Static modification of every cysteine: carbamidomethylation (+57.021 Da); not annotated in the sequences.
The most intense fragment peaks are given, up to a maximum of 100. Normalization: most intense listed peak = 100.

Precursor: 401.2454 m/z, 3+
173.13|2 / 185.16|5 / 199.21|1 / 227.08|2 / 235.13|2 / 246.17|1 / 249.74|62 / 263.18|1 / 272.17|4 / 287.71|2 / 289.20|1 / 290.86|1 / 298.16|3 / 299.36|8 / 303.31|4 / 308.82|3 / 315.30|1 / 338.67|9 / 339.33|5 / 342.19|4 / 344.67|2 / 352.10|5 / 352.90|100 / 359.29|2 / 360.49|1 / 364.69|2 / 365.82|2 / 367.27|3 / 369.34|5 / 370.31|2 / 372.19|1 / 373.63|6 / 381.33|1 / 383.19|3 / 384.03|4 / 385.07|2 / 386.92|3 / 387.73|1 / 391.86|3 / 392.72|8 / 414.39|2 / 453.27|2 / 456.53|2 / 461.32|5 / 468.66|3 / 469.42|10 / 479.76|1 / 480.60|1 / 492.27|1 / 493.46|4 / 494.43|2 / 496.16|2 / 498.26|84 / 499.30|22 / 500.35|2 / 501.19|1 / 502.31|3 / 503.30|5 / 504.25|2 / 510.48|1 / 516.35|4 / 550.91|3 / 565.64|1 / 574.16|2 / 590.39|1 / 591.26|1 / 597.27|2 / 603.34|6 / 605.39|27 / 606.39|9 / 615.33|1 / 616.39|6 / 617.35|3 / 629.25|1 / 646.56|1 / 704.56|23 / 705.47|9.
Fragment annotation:
* 272.17 = y2 +PR
* 498.26 = y4 +PE
* 249.74 = y4^2+
* 299.36 = y5^2+ +V
* 605.39 = b6
* 303.31 = b6^2+
* 704.56 = b7 +V
* 352.90 = b7^2+
* 383.19 = y3-H2O
* 392.72 = b8-H2O^2+ or b8-NH3^2+
* 499.30 = y4 M+1
* 606.39 = b6 M+1
* 705.47 = b7 M+1
Best hit: AHLGLLVPEPR
How sure: high
Modified residues: none; Formula: C55H92N16O14; Precursor error: +13.7 ppm; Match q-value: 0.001

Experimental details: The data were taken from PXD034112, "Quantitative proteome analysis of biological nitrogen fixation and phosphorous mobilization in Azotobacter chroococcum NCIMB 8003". Experimental condition: organism: Azotobacter chroococcum; strain: NCIMB 8003; material: cells. Digestion enzyme: trypsin. Acquired on Orbitrap Fusion with CID. Expect fragment mass errors of up to 0.5 m/z.